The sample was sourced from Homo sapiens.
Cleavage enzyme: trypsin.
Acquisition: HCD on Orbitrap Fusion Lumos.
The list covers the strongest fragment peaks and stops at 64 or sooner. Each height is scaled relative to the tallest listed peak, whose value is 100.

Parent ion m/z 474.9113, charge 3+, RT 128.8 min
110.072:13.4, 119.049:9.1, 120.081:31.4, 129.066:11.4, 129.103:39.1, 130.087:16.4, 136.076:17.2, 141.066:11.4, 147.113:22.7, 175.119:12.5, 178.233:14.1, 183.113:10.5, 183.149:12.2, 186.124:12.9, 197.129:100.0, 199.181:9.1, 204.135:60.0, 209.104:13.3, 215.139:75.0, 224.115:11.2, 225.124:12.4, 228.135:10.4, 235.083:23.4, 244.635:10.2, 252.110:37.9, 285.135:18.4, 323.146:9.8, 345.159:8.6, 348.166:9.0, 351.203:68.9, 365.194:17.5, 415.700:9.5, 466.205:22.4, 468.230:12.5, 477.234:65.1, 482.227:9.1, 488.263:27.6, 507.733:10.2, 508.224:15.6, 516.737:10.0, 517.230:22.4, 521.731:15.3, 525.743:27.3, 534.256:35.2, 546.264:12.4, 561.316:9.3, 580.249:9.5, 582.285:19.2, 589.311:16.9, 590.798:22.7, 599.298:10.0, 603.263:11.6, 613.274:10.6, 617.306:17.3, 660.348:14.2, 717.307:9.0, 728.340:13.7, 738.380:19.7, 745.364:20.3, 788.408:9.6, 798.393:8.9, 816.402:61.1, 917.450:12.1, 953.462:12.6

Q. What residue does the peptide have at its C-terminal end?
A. K, lysine.

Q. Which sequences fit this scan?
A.
- ELLNHAQEHFGK, probability 99%

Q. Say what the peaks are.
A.
215.139	a2
351.203	y3
477.234	y8^2
816.402	y7
204.135	y2
129.103	y1-H2O
252.110	internal NH
534.256	y9^2
120.081	imm. F
488.263	y4
525.743	y9-NH3^2
590.798	y10^2
147.113	y1
466.205	internal HAQE
745.364	y6
582.285	y10-NH3^2
285.135	internal HF
365.194	internal LNH
617.306	y5
589.311	b5-H2O
130.087	y1-NH3
660.348	b6-H2O
728.340	y6-NH3
110.072	imm. H
209.104	internal HA
186.124	y2-H2O
953.462	y8
468.230	b8^2
225.124	b2-H2O
917.450	b8-H2O
224.115	internal NH-CO
228.135	internal LN
244.635	y4^2
599.298	y5-H2O
323.146	internal NHA
788.408	b7-H2O
798.393	y7-H2O

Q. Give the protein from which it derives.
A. Serotransferrin (TF, Q29443, Bos taurus), residues 288 to 299.

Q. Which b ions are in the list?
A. b8.

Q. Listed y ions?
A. y1, y2, y3, y4, y5, y6, y7, y8, y9 and y10.